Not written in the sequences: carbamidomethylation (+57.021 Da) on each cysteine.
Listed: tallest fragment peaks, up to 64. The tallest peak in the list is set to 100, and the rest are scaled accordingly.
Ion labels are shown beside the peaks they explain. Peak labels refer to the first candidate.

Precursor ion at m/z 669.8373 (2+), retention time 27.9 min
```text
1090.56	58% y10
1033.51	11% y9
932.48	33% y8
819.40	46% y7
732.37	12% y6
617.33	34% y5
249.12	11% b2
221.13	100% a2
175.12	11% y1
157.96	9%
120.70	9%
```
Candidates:
1) TFGTLSDGEQKR, probability 99%
Mods: none
Molecular formula: C56H91N17O21
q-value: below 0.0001
Residues whose order the peaks leave open: T1-F2, G8-K11

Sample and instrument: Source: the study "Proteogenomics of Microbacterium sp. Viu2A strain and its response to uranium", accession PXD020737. Species of origin: Microbacterium sp. The digest was prepared with trypsin. Instrument used: Q Exactive HF.